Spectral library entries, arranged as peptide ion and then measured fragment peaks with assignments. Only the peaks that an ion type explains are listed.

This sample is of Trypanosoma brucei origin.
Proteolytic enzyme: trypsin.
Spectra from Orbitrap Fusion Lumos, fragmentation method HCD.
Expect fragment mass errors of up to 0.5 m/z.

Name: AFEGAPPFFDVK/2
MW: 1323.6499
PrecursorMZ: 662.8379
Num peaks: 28
120.17 44 imm F
129.18 6 y1-18
147.14 6 y1
191.17 61 a2
219.19 28 b2
228.20 4 y2-18
246.27 15 y2
348.22 4 b3
405.26 7 b4
425.43 15 y7(2+)
448.33 6 a5
476.31 3 b5
489.34 10 y9(2+)
508.27 12 y4
555.25 3 b6-18
573.27 3 b6
655.41 3 y5
752.45 23 y6
753.46 9 y6 iso1
831.53 11 y7-18
849.54 100 y7
850.51 47 y7 iso1
920.55 5 y8
977.59 15 y9
978.60 8 y9 iso1
1088.64 4 y10-18
1106.61 9 y10
1107.61 5 y10 iso1
Assignment confidence: 0.99

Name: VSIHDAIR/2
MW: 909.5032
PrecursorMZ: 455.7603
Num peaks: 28
110.14 54 imm H
157.13 8 y1-18
158.11 24 y1-17
169.13 10 b2-18
175.14 40 y1
187.15 16 b2
270.23 7 y2-18
272.24 10 a3
282.22 10 b3-18
288.19 7 y2
300.17 5 b3
306.22 100 y5(2+)
341.19 8 y3-18
359.26 39 y3
360.24 6 y3 iso1
362.96 15 y6(2+)
406.23 11 y7(2+)
409.26 9 a4
437.21 20 b4
474.30 57 y4
475.28 14 y4 iso1
594.37 5 y5-17
611.37 65 y5
612.37 19 y5 iso1
724.47 14 y6
725.51 7 y6 iso1
811.47 21 y7
812.53 8 y7 iso1
Assignment confidence: 0.99

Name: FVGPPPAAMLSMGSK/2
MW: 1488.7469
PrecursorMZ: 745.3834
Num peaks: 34
129.21 4 y1-18
147.19 5 y1
217.22 4 y2-17
219.23 54 a2
234.22 4 y2
247.24 13 b2
286.22 4 b3-18
291.27 8 y3
304.25 10 b3
422.31 7 y4
491.30 5 y5-18
497.10 24 y10(2+)
509.34 16 y5
510.34 4 y5 iso1
545.51 86 y11(2+)
593.87 22 y12(2+)
622.39 14 y6
623.35 4 y6 iso1
735.44 4 y7-18
753.43 12 y7
754.41 4 y7 iso1
824.53 13 y8
825.46 5 y8 iso1
895.54 12 y9
896.51 6 y9 iso1
992.64 69 y10
993.57 38 y10 iso1
1071.61 6 y11-18
1089.65 100 y11
1090.59 70 y11 iso1
1186.65 10 y12
1187.65 6 y12 iso1
1243.72 27 y13
1244.69 19 y13 iso1
Assignment confidence: 0.99

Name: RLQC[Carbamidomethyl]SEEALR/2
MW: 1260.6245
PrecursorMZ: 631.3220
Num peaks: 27
129.11 35 a1
157.11 22 y1-18
175.16 100 y1
242.17 9 a2
253.21 9 b2-17
271.23 19 y2-17
342.24 12 y3-17
359.29 42 y3
488.33 29 y4
530.29 11 a4
541.24 17 b4-17
746.41 10 a6
774.41 28 b6
775.46 10 b6 iso1
864.50 14 y7
886.39 9 b7-17
903.47 52 b7
904.45 20 b7 iso1
946.50 10 a8
957.47 12 b8-17
974.53 52 b8
992.52 16 y8
993.51 9 y8 iso1
1059.61 26 a9
1087.60 38 b9
1105.59 36 y9
1106.61 20 y9 iso1
Assignment confidence: 0.99

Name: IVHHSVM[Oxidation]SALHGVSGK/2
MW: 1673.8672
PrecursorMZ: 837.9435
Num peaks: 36
291.19 33 y3
332.23 14 b3-18
350.27 100 b3
351.26 13 b3 iso1
390.27 11 y4
447.30 54 y5
448.24 11 y5 iso1
459.30 28 a4
487.27 23 b4
566.35 10 y6-18
574.40 15 b5
584.34 45 y6
585.28 10 y6 iso1
643.50 42 b12(2+)
645.40 15 a6
663.38 40 y13(2+)
673.46 13 b6
680.38 11 y7-17
697.46 19 y7
732.12 90 y14(2+)
802.38 15 b7-18
820.42 58 b7
821.34 12 b7 iso1
829.07 43 parent-18(2+)
855.51 10 y9
978.52 14 b9
1002.54 13 y10
1091.68 17 b10
1092.64 9 b10 iso1
1101.62 14 y11
1188.73 48 y12
1189.69 23 y12 iso1
1228.74 15 b11
1307.72 10 y13-18
1325.77 40 y13
1326.76 26 y13 iso1
Assignment confidence: 0.99

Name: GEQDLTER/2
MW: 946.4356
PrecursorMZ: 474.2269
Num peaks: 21
158.09 14 y1-17
159.07 92 a2
169.07 6 b2-18
175.14 65 y1
187.10 59 b2
286.17 7 y2-18
287.14 12 a3 or y2-17
304.22 35 y2
315.19 7 b3
387.21 8 y3-18
388.21 11 y3-17
405.26 98 y3
406.21 16 y3 iso1
430.22 7 b4
500.34 8 y4-18
518.33 79 y4
519.31 23 y4 iso1
633.40 100 y5
634.42 32 y5 iso1
761.44 80 y6
762.43 30 y6 iso1
Assignment confidence: 0.99